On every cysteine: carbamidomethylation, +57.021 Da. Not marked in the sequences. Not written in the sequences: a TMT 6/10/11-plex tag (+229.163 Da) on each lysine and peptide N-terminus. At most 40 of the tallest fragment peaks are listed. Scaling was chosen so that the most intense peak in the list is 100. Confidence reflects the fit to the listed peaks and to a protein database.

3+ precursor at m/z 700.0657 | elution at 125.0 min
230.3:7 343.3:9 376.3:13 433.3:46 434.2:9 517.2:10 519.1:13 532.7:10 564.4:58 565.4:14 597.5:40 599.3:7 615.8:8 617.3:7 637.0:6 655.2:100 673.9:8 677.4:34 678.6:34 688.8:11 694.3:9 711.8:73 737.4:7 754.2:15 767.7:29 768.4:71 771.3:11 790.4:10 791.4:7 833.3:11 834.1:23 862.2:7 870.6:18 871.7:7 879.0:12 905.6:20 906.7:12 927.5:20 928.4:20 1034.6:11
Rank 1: IPSMIVGHEDLLMGK
Confidence: 99%
Alternatives: nothing close
Calculated monoisotopic mass: 2097.1732 Da
Error: +1.0 ppm
Explained intensity: 65%
Bonds covered: 11 of 14
Protein's organism: Paratrimastix pyriformis
Residues the ladder does not order: P2-I5
Annotation:
m/z 376.3: y1
m/z 433.3: y2
m/z 564.4: y3
m/z 677.4: y4
m/z 790.4: y5
m/z 905.6: y6
m/z 1034.6: y7
m/z 343.3: b1
m/z 771.3: b5
m/z 870.6: b6
m/z 927.5: b7
m/z 532.7: b8++
m/z 597.5: b9++
m/z 655.2: b10++
m/z 711.8: b11++
m/z 833.3: b13++
m/z 862.2: b14++
m/z 694.3: precursor-H2O+++
m/z 434.2: y2 M+1
m/z 565.4: y3 M+1
m/z 871.7: b6 M+1
m/z 906.7: y6 M+1

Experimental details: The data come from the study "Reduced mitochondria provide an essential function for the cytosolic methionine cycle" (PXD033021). Organism of origin: Paratrimastix pyriformis. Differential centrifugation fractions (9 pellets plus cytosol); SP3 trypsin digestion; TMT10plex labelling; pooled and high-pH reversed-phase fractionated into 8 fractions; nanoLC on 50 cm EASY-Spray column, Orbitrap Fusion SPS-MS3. Conditions of this sample: material: cells; tmt channels: differential centrifugation subcellular fractions (LOPIT). Protein digestion was performed with trypsin. The instrument in this experiment was Orbitrap Fusion; ions were fragmented by CID. Fragment tolerance: 0.5 m/z.